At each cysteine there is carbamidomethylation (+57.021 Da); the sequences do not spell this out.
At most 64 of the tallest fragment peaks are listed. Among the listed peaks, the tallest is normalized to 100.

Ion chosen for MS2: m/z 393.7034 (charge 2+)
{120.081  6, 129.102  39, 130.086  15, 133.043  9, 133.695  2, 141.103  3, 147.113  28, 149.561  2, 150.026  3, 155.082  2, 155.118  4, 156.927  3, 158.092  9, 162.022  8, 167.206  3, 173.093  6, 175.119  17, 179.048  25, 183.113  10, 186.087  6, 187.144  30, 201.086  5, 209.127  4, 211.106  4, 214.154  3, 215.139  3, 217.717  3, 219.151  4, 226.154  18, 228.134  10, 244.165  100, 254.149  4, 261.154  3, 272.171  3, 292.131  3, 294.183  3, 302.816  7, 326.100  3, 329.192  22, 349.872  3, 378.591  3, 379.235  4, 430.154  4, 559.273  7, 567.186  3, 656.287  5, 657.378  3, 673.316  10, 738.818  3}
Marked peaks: 147.113 is y1 +K | 244.165 is y2 +P | 559.273 is y5 +AED | 673.316 is y6 +N | 228.134 is b2 +IN | 129.102 is y1-H2O | 130.086 is y1-NH3 | 226.154 is y2-H2O | 656.287 is y6-NH3 | 211.106 is b2-NH3 | 430.154 is int NAED
Suggested sequence: INAEDPK 0.95
Chemical formula: C33H55N9O13
Theoretical neutral mass: 785.3919 Da
Precursor error: +0.4 ppm
Backbone bonds with an ion: 4 of 6
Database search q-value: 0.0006
Protein: Biotin carboxylase (accC, B4EX26)
Residues: 339-345
Organism: Proteus mirabilis
Measured neutral mass: 785.392 Da

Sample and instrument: Organisms in this study: Candida albicans and Proteus mirabilis HI4320. Sample conditions: strain: HI4320; medium: KBM cell culture medium; treatment: none (unconditioned medium); time: 5 h. Enzyme: trypsin. The measurements were made on Q Exactive HF.